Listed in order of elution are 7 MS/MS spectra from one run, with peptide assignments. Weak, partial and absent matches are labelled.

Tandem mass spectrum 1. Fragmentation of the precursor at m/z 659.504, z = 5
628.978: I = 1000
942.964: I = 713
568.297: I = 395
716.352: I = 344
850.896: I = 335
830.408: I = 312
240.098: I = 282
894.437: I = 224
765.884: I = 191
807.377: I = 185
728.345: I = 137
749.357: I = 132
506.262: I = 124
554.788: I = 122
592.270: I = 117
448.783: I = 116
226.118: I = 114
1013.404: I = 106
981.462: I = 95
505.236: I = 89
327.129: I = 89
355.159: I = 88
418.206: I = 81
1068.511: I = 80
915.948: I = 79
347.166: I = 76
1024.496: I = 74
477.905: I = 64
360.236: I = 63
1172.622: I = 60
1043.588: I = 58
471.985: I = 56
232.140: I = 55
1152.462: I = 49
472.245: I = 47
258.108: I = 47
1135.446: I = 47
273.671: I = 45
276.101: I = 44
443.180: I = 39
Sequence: EQSSYHGNQQSYPQEVHSSSRIEEFSPR (prob. 90%)
Modified residues: none; Organism: Mus musculus
Matched peaks: 226.118 is int PQ, 240.098 is b2-H2O, 258.108 is b2, 327.129 is b3-H2O, 355.159 is int PQE, 418.206 is int SSSR, 443.180 is b8-H2O 2+, 477.905 is y12 3+, 628.978 is y16 3+, 716.352 is y12 2+, 765.884 is y13 2+, 830.408 is y14 2+, 894.437 is y15 2+, 942.964 is y16 2+, 1013.404 is b9-H2O, 1024.496 is y17 2+

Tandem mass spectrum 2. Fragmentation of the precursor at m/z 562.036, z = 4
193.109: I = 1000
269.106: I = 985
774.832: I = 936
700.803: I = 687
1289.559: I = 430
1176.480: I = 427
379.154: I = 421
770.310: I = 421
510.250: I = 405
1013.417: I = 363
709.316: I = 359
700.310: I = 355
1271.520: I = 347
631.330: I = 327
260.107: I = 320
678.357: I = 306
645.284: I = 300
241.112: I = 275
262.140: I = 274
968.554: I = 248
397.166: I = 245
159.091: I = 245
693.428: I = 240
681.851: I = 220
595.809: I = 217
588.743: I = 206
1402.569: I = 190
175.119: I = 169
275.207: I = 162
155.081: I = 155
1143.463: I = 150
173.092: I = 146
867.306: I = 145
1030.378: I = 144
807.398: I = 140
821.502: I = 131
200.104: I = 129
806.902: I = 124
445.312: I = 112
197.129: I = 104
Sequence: KDPEVQWTASTSVEQVRER (prob. 60%) / other (prob. 40%)
Matched peaks: 159.091 is immonium W, 175.119 is y1, 595.809 is y10 2+, 631.330 is y11 2+, 681.851 is y12 2+

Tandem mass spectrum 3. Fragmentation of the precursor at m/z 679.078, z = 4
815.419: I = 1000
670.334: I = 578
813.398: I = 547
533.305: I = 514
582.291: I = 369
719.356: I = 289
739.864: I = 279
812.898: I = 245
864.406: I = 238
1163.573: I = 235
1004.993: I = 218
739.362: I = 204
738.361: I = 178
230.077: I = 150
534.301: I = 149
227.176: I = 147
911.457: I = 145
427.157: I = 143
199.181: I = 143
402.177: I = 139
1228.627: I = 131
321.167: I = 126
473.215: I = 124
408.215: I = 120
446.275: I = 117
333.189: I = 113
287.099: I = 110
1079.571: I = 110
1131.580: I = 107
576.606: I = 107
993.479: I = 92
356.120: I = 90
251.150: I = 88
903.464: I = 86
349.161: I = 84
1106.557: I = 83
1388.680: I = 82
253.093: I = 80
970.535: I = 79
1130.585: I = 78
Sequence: DGGGSALFPALHDSPGAPGGHPLNGQMR (prob. 90%)
Modified residues: none; Organism: Mus musculus
Matched peaks: 230.077 is b3, 251.150 is int LH, 253.093 is int HD, 287.099 is b4, 349.161 is int PGGH, 356.120 is b5-H2O, 408.215 is y7 2+, 427.157 is b6-H2O, 576.606 is y17 3+, 582.291 is y11 2+, 670.334 is y20 3+, 719.356 is y21 3+, 738.361 is y15 2+, 815.419 is y7, 864.406 is y17 2+, 1004.993 is y20 2+, 1163.573 is y11, 1388.680 is y14
Likely co-fragmented peptide: TYHAPAQQLTHTQFPVASSISLASR (4+, m/z 678.60): 333.189 is y3, 402.177 is b3, 446.275 is y4, 473.215 is b4, 533.305 is y5

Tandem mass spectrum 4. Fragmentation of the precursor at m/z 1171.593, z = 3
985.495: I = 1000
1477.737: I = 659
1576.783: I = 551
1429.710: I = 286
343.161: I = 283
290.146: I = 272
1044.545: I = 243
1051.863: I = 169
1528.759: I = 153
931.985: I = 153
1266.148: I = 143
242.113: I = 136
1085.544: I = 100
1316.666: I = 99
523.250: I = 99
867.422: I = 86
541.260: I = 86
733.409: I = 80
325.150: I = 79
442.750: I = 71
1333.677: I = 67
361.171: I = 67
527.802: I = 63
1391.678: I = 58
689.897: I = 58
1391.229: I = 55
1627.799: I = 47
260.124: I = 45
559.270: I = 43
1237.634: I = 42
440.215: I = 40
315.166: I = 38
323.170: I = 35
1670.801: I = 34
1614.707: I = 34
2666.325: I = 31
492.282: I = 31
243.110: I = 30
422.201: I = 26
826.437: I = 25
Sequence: TASTPTPPQTGGSLEPQPNGESPQVAVIIRPDDR (prob. 90%)
Modified residues: none; Organism: Mus musculus
Matched peaks: 242.113 is b3-H2O, 260.124 is b3, 290.146 is y2, 315.166 is int GGSL, 323.170 is int PPQ, 343.161 is b4-H2O, 361.171 is b4, 440.215 is b5-H2O, 442.750 is y7 2+, 492.282 is y8 2+, 527.802 is y9 2+, 541.260 is b6-H2O, 559.270 is b6, 689.897 is y12 2+, 733.409 is y13 2+, 826.437 is y15 2+, 931.985 is y17 2+, 1044.545 is y19 2+, 1237.634 is y23 2+, 1266.148 is y24 2+, 1316.666 is y25 2+, 1477.737 is y28 2+, 1576.783 is y30 2+

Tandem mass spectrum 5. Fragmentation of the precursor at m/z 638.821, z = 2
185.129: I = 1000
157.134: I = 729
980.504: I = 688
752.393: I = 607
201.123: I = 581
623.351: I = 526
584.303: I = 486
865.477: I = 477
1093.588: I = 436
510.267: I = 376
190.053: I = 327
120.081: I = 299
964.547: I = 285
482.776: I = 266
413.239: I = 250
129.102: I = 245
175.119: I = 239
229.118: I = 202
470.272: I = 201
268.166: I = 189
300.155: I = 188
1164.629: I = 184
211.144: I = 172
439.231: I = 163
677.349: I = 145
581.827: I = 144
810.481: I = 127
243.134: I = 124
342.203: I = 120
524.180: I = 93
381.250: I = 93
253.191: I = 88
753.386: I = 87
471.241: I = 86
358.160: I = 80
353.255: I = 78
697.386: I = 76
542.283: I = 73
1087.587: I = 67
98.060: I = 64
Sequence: [Acetyl]-M[Oxidation]YNGIGLPTPR (prob. 90%)
Modified residues: acetylation on the N-terminus and oxidation on M1; Organism: Mus musculus
Matched peaks: 175.119 is y1, 190.053 is b1, 470.272 is y4, 524.180 is b4, 623.351 is y6-NH3, 810.481 is y8, 1087.587 is y10
Likely co-fragmented peptide: LALDIEIATYR (2+, m/z 639.36): 185.129 is b2, 413.239 is b4, 439.231 is y3, 510.267 is y4, 752.393 is y6, 865.477 is y7, 980.504 is y8, 1093.588 is y9, 1164.629 is y10

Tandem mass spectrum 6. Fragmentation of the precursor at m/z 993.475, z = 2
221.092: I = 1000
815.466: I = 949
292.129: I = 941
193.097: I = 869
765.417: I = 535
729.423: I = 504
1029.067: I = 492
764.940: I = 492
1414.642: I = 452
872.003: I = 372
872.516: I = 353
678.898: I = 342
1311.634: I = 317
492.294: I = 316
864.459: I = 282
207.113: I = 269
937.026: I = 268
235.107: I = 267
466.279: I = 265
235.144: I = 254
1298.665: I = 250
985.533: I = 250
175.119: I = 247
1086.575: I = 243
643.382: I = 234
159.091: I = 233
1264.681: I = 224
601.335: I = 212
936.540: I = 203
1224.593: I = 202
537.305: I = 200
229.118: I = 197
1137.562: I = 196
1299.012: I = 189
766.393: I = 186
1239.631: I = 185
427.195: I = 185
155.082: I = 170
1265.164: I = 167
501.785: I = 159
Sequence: LSGSNLCSSSWVSADGFLR (prob. 90%)
Modified residues: none; Organism: Mus musculus
Matched peaks: 159.091 is immonium W, 175.119 is y1, 492.294 is y4, 864.459 is y8, 1137.562 is y10, 1224.593 is y11, 1311.634 is y12, 1414.642 is y13

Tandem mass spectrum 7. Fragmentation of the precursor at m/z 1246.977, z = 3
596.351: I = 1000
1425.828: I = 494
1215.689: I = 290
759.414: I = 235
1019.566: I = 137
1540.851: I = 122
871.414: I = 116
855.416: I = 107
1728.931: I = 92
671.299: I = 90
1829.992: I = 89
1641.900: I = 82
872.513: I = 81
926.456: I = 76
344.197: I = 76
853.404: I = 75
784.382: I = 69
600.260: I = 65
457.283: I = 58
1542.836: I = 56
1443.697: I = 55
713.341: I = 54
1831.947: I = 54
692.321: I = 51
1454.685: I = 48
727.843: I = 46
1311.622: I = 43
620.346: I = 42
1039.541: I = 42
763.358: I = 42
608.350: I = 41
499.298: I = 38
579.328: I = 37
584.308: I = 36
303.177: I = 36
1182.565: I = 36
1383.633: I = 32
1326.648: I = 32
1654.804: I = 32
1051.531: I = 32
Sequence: TVPVSSNDAPSGTLQEAAALTSTDPLPVFLYPPVQR (prob. 90%)
Modified residues: none; Organism: Mus musculus
Matched peaks: 303.177 is y2, 344.197 is int PVF, 457.283 is int LPVF, 499.298 is y4, 579.328 is y5-NH3, 584.308 is int PSGTLQ, 596.351 is y5, 600.260 is int PVSSND, 608.350 is y10 2+, 620.346 is int PVFLY, 759.414 is y6, 853.404 is b9-H2O, 871.414 is b9, 1019.566 is y8, 1215.689 is y10, 1326.648 is b14, 1425.828 is y12, 1540.851 is y13, 1641.900 is y14, 1654.804 is b17, 1728.931 is y15, 1829.992 is y16

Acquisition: Biological source: Mus musculus. Digestion of the proteins employed trypsin. MS instrument: Q Exactive HF-X | fragmentation: HCD.